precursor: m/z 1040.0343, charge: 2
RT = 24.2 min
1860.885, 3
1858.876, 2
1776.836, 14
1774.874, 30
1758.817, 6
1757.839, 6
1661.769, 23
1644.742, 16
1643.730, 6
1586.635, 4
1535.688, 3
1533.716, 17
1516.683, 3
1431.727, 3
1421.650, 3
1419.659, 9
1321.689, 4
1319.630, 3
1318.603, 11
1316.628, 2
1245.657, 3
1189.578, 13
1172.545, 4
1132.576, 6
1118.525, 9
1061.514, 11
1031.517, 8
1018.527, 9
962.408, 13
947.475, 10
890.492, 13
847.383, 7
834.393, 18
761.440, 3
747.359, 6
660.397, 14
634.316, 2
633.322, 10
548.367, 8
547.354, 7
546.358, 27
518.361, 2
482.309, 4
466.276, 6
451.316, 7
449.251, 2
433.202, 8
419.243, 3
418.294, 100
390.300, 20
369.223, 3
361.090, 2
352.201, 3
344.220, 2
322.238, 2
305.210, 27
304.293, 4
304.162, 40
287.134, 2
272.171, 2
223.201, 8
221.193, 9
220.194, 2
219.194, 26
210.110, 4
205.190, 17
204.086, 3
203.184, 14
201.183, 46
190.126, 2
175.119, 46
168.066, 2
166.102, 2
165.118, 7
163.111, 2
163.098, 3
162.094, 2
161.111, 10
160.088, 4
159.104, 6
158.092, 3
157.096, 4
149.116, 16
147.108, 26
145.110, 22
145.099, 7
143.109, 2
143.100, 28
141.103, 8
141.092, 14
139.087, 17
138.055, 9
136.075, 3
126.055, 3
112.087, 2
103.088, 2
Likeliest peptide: (itraq8)-IQNTEQNLSNSLEER (confidence 99%)
Modifications: an iTRAQ 8-plex tag on the N-terminus
Elemental formula: C78[13C]7H143N26[15N]O33
Monoisotopic mass: 2078.0547 Da
Precursor error: -0.3 ppm
Protein match: Homer scaffold protein 3 (HOMER3, A0A3Q1FUM8)
Organism: Acanthochromis polyacanthus
Order taken from the database: S11-L12
Ions assigned: 418.29 [b1], 175.12 [y1], 304.16 [y2], 305.21 [intact tag], 546.36 [b2], 1661.77 [y14], 390.30 [a1], 834.39 [y7], 1533.72 [y13], 1644.74 [y14-17], 660.40 [b3], 1189.58 [y10], 890.49 [b5], 1061.51 [y9], 1318.60 [y11], 633.32 [y5], 947.48 [y8], 1018.53 [b6], 1419.66 [y12], 433.20 [y3], 1031.52 [prec-17^2+], 747.36 [y6], 1132.58 [b7], 1643.73 [y14-18], 1172.55 [y10-17], 1516.68 [y13-17], 1245.66 [b8], 158.09 [y1-17], 761.44 [b4], 287.13 [y2-17], 518.36 [a2], 112.09 [imm R-17]

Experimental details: Taxonomy: Acanthochromis polyacanthus. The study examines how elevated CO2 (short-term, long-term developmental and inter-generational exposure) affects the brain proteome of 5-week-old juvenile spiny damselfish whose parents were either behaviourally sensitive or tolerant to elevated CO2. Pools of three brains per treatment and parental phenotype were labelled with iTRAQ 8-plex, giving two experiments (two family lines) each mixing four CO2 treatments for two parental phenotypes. Recorded for this sample: material: whole brain; time: juvenile, 5 weeks old; extract: protein, tryptic peptides, SCX fractionated; mixed channels: control and elevated CO2 (short-term, long-term, inter-generational) for sensitive and tolerant parental phenotypes. The proteins were cleaved with trypsin. The measurements were made on Q Exactive HF.